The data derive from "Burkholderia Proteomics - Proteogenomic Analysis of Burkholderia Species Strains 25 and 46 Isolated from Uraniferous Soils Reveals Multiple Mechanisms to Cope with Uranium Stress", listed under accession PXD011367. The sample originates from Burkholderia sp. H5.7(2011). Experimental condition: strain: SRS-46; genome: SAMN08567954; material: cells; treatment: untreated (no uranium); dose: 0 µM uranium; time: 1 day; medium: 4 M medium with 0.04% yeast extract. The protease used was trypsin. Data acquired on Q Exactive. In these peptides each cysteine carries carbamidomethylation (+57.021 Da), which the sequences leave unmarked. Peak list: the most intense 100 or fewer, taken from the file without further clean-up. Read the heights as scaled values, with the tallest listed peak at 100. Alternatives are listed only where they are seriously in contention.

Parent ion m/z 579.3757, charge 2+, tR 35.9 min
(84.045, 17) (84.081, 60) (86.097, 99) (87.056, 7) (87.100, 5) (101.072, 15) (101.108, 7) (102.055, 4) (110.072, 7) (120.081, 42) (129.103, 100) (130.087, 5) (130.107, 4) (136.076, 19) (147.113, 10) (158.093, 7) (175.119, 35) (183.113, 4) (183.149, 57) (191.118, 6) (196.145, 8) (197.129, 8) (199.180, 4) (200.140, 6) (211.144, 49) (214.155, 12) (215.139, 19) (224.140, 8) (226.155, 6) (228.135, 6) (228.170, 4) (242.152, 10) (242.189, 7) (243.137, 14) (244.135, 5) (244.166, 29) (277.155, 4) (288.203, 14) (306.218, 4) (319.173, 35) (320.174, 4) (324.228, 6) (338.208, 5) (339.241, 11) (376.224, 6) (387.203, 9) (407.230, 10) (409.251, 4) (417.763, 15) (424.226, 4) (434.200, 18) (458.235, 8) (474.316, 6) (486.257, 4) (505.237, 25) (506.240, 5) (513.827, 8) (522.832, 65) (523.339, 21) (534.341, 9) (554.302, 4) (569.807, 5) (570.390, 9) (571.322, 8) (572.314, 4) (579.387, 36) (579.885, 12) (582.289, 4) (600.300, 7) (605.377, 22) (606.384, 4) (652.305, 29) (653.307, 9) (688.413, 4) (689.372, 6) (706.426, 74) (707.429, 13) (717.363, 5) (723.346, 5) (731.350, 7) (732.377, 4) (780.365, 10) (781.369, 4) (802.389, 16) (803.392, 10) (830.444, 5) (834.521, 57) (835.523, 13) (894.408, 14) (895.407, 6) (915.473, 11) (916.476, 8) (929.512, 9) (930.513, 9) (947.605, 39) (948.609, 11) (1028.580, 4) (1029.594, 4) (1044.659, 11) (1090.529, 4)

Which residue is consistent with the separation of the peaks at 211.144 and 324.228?
A residue mass of 113.084, that of leucine or isoleucine (L/I), matches the observed gap of 113.084.

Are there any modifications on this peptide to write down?
Nope.

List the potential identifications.
1. LPLKTAFIVR, 99%

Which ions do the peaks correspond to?
175.119: y1 +R; 534.341: y4 +FIV; 605.377: y5 +A; 706.426: y6 +T; 834.521: y7 +K; 417.763: y7(2+); 947.605: y8 +L; 1044.659: y9 +P; 522.832: y9(2+); 211.144: b2 +LP; 324.228: b3 +L; 158.093: y1-NH3; 688.413: y6-H2O; 409.251: y7-NH3(2+); 513.827: y9-H2O(2+); 306.218: b3-H2O; 183.149: a2; 242.189: int(LK); 339.241: int(PLK); 84.081: imm. K-NH3; 86.097: imm. L/I; 101.108: imm. K; 120.081: imm. F; 87.100: imm. L/I isotope; 523.339: y9(2+) isotope; 606.384: y5 isotope; 707.429: y6 isotope; 835.523: y7 isotope; 948.609: y8 isotope
Likely interfering peptide: LESGVNLQNGAFADSGR, charge 3, m/z 578.95; its peaks: 243.137: b2; 319.173: y3; 434.200: y4; 486.257: b5; 505.237: y5; 600.300: b6; 652.305: y6; 723.346: y7; 780.365: y8; 894.408: y9